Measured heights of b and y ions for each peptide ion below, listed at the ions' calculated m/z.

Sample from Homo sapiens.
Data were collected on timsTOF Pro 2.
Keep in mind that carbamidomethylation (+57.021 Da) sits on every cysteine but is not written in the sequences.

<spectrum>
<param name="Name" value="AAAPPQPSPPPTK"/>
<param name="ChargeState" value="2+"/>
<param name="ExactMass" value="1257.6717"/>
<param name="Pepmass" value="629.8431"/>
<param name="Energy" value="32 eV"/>
<mz>948.515 723.404 539.319 536.283 442.266 345.213</mz>
<int>1818 5273 10000 7998 9272 3999</int>
<ion>"y9" "y7" "y5" "b6" "y4" "y3"</ion>
</spectrum>

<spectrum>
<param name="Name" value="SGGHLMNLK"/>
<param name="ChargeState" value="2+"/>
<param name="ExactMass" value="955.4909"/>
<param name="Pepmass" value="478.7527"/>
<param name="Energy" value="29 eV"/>
<mz>869.466 812.445 810.393 755.423 697.309 618.364 583.266 505.280 452.225 374.240 339.141 260.197</mz>
<int>877 1462 1404 1287 4036 4329 4561 4912 10000 2690 9766 6201</int>
<ion>"y8" "y7" "b8" "y6" "b7" "y5" "b6" "y4" "b5" "y3" "b4" "y2"</ion>
</spectrum>

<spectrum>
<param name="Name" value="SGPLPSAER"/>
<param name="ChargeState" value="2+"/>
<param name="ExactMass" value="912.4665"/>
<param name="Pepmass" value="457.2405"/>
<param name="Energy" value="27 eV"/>
<mz>826.442 769.420 672.367 559.283 462.231 452.250 375.199 355.198 242.114</mz>
<int>578 1561 3469 10000 4392 2081 1503 3411 2659</int>
<ion>"y8" "y7" "y6" "y5" "y4" "b5" "y3" "b4" "b3"</ion>
</spectrum>

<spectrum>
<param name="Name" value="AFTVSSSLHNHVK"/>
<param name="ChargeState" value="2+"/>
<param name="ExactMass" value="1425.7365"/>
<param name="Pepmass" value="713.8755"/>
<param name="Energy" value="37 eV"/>
<mz>1107.591 1008.522 930.468 921.490 834.458 793.409 747.426 634.342 593.293 506.261 497.283 383.240 320.160</mz>
<int>3555 10000 1111 4111 4443 5225 2666 4888 3223 4111 6558 2556 4888</int>
<ion>"y10" "y9" "b9" "y8" "y7" "b8" "y6" "y5" "b6" "b5" "y4" "y3" "b3"</ion>
</spectrum>

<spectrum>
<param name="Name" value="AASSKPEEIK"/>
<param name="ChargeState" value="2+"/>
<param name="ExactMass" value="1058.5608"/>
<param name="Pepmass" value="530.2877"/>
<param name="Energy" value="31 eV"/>
<mz>988.531 917.494 913.463 830.462 800.378 743.430 671.336 615.335 542.293 518.282 445.241 389.239 317.146 260.197</mz>
<int>1345 5649 1929 2242 2556 2871 493 10000 2646 942 2108 2108 986 2825</int>
<ion>"y9" "y8" "b9" "y7" "b8" "y6" "b7" "y5" "b6" "y4" "b5" "y3" "b4" "y2"</ion>
</spectrum>

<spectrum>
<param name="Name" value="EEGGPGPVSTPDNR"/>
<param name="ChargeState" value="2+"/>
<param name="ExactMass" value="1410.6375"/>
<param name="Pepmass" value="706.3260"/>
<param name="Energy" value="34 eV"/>
<mz>1153.560 1096.538 1039.517 942.464 911.411 885.442 810.363 788.390 723.331 689.321 624.262 602.289 527.210 501.242 470.188 404.189 373.135 316.114 289.162 259.092</mz>
<int>663 602 1385 1445 1326 3132 1566 2891 1385 2952 1445 4578 3252 10000 2952 2108 5483 2832 2651 3555</int>
<ion>"y12" "y11" "y10" "y9" "b10" "y8" "b9" "y7" "b8" "y6" "b7" "y5" "b6" "y4" "b5" "y3" "b4" "b3" "y2" "b2"</ion>
</spectrum>

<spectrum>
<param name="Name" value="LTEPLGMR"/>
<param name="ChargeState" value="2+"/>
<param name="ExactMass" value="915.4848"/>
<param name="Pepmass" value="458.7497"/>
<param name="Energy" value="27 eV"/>
<mz>803.408 702.360 573.318 476.265 363.181 306.159</mz>
<int>2664 3167 10000 1959 2864 3267</int>
<ion>"y7" "y6" "y5" "y4" "y3" "y2"</ion>
</spectrum>

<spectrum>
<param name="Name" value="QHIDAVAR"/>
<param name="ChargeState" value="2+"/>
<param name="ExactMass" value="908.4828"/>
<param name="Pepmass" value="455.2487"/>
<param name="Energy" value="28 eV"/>
<mz>781.432 735.378 664.341 644.373 565.273 531.289 416.262 379.209 345.224 266.125 246.156</mz>
<int>675 883 1221 9429 831 10000 3740 1663 779 3533 805</int>
<ion>"y7" "b7" "b6" "y6" "b5" "y5" "y4" "b3" "y3" "b2" "y2"</ion>
</spectrum>